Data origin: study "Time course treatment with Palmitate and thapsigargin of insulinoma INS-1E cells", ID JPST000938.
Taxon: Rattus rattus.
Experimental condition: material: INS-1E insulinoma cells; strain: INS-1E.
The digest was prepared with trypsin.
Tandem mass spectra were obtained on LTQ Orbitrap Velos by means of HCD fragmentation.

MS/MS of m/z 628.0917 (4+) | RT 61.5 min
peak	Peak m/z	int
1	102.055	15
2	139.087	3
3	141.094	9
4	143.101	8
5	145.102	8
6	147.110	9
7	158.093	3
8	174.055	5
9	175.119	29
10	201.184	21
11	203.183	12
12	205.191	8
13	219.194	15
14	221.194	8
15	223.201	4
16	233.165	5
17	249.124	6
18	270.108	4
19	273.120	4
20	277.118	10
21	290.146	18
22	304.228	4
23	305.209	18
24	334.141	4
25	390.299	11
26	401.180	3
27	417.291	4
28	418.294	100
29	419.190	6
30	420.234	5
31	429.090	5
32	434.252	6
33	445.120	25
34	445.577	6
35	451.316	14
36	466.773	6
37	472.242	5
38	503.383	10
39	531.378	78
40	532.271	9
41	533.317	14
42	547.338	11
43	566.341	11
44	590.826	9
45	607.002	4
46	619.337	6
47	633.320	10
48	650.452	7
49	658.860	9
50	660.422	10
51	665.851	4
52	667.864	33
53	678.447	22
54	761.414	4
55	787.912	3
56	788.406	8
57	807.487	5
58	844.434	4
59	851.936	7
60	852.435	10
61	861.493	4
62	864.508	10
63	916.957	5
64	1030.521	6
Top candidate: [+304.2054]-LLFEGAGS[-18.0106]NPGDK[+304.2054]TLEDR
Certainty: 0.80
Marked peaks:
* 175.119 = y1+
* 290.146 = y2+
* 419.190 = y3+
* 532.271 = y4+
* 633.320 = y5+
* 533.317 = y6++
* 590.826 = y7++
* 619.337 = y8++
* 667.864 = y9++
* 445.577 = y9+++
* 787.912 = y12++
* 851.936 = y14++
* 418.294 = b1+
* 531.378 = b2+
* 678.447 = b3+
* 807.487 = b4+
* 864.508 = b5+
* 158.093 = y1-NH3+
* 273.120 = y2-NH3+
* 401.180 = y3-H2O+
* 658.860 = y9-H2O++
* 660.422 = b3-H2O+
* 390.299 = a1+
* 503.383 = a2+
* 650.452 = a3+
* 249.124 = int. FE-CO
* 270.108 = int. PGD
* 277.118 = int. FE
* 334.141 = int. FEG
* 102.055 = imm(E)
* 305.209 = tag ion
* 852.435 = y14++ iso1